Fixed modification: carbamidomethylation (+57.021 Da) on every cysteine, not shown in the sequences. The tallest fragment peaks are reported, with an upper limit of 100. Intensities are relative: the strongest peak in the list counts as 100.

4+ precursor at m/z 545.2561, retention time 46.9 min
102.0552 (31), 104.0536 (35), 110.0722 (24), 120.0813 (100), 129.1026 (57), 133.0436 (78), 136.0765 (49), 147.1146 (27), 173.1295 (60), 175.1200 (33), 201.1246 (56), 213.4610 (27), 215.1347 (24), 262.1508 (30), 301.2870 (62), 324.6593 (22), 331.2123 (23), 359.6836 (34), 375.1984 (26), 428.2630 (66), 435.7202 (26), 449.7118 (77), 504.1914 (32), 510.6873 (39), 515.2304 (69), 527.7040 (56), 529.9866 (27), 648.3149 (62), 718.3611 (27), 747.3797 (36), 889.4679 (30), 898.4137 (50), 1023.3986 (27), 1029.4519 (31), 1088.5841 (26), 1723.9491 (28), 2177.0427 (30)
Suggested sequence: RPHETGGYMLECVCLGNGK
Chance of being right: 90%
Alternative assignments: none
Mods: only the fixed ones
Calculated monoisotopic mass: 2176.9816 Da
Precursor error: +6.3 ppm
Share of listed intensity explained: 44%
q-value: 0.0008
Protein: Fibronectin (FN1, P02751)
Species: Homo sapiens
Order not shown by the fragments: R1-Y8, L10-C12, C14-L15, G16-G18
Annotated peaks: C(cam) immonium at 133.04; b8++ at 449.71; b9++ at 515.23; y6 at 648.31; y1-H2O at 129.10; b8 at 898.41; Y immonium at 136.08; y7 at 747.38; M immonium at 104.05; E immonium at 102.06; b9 at 1029.45; y1 at 147.11; y4 at 375.20; H immonium at 110.07; y6++ at 324.66

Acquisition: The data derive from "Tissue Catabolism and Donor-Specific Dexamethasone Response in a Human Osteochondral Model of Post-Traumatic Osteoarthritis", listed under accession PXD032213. The sample under study is from Homo sapiens. Sample details: material: articular cartilage; clinical group: normal (Collins grade 0-1); treatment: no treatment; time: 21 days culture; medium: low-glucose phenol red-free DMEM. Protease used: trypsin. Spectra from Q Exactive HF-X, fragmentation method HCD.